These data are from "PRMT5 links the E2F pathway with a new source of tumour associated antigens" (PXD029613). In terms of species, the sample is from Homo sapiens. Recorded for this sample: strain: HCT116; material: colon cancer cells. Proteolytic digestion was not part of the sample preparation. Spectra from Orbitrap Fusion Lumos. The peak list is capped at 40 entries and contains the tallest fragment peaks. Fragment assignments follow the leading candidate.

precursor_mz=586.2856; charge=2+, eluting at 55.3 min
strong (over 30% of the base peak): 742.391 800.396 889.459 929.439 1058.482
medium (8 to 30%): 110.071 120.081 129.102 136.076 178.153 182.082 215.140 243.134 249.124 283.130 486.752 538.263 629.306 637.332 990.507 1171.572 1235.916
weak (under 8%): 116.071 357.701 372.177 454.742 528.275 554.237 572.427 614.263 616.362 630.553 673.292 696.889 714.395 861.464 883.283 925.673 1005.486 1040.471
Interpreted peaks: 538.26 = y4, 637.33 = y5 +V, 800.40 = y6 +Y, 929.44 = y7 +E, 1058.48 = y8 +E, 243.13 = b2 +LE, 372.18 = b3 +E, 1040.47 = y8-H2O, 215.14 = a2, 1171.57 = prec, 120.08 = F immonium, 136.08 = Y immonium
Putative peptide: LEEYVRESF
How sure: firm
Modifications: none | Chemical formula: C53H78N12O18 | Calculated mass: 1170.5557 Da | Precursor error: +0.8 ppm | Cleavages seen: 5 of 8 | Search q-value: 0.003 | Protein match: Large proline-rich protein BAG6 (BAG6, P46379) | Organism: Homo sapiens | Order not shown by the fragments: R6-F9
Probably mixed in: KTDHFIFTY/2 at m/z 586.29, with 182.08 = y1, 283.13 = y2, 629.31 = b5, 742.39 = b6, 889.46 = b7, 990.51 = b8